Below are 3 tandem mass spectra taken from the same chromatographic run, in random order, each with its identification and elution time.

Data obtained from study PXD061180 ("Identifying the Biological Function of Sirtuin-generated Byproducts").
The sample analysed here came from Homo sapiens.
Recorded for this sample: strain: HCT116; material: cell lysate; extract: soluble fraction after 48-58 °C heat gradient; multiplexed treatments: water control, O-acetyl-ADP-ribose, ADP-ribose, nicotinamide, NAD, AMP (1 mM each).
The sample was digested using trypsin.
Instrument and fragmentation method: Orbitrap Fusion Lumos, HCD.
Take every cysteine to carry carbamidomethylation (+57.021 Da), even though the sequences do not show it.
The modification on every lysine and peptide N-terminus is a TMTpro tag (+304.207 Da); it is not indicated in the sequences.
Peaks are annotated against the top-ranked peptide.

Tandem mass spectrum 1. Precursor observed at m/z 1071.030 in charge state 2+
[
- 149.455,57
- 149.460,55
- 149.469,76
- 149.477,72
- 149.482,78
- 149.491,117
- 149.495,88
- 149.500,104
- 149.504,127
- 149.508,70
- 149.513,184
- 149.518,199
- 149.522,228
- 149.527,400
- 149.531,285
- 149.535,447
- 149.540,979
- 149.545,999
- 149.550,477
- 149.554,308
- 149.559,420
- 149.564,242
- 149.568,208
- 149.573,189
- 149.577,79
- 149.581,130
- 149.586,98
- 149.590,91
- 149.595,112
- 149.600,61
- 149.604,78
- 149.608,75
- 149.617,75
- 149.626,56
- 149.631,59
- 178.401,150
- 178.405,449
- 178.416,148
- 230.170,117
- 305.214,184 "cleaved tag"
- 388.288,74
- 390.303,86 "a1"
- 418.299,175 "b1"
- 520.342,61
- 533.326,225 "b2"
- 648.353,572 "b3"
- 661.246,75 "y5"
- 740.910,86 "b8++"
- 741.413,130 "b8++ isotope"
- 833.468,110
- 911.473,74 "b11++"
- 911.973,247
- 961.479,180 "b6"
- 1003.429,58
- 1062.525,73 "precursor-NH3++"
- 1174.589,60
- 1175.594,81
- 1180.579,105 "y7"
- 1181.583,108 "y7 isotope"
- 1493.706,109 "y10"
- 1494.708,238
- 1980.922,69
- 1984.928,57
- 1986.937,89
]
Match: IDDPTDSKPEDWD - 99%
RT (min): 34.6

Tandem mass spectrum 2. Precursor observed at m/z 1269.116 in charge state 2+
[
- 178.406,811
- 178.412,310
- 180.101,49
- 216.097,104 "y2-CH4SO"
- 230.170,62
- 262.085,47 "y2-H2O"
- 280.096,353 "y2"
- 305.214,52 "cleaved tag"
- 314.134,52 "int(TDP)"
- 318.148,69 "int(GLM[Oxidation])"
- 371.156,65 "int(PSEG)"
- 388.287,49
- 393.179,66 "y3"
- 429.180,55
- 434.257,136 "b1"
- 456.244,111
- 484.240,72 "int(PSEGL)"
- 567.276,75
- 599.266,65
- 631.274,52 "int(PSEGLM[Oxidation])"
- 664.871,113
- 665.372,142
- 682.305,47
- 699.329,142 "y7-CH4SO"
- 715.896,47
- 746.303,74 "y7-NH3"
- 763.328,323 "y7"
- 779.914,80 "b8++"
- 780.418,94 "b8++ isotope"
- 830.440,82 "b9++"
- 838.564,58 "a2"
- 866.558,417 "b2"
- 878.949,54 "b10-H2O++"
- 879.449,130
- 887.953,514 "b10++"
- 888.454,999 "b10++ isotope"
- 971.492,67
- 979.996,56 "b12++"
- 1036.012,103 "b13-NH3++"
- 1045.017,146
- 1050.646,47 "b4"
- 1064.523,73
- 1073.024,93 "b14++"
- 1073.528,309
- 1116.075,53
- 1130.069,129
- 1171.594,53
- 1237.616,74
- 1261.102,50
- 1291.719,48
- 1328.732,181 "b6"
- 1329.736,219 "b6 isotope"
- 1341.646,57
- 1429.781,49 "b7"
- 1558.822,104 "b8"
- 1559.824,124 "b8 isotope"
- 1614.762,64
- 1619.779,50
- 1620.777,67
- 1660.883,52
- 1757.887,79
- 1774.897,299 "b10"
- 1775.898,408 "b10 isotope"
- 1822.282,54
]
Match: EKPSYDTETDPSEGLM[Oxidation]N - 99%
RT (min): 18.8

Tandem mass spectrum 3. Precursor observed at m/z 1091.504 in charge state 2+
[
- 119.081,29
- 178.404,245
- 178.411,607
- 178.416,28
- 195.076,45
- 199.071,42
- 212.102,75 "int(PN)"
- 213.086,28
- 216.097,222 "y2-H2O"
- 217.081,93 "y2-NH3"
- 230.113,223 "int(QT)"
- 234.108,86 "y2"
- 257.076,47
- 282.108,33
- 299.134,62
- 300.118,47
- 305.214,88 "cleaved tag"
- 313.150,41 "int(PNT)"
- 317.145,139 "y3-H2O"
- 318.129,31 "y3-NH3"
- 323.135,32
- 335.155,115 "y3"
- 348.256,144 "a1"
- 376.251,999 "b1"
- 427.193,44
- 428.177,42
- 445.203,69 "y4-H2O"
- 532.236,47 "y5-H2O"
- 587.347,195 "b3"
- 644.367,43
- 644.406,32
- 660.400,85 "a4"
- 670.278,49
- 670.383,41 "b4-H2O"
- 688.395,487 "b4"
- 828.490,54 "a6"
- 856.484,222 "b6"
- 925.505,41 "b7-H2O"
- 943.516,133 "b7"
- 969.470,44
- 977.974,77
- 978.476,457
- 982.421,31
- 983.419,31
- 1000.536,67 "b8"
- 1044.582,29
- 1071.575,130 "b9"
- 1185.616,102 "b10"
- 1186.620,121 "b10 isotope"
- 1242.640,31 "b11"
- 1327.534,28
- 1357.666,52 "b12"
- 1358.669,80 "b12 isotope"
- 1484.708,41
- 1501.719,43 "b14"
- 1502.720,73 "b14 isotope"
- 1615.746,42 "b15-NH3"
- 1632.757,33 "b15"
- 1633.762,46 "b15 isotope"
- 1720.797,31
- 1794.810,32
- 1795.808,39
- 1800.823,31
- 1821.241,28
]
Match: APNTPASGANGDGSMSQTQS - 99%
RT (min): 10.9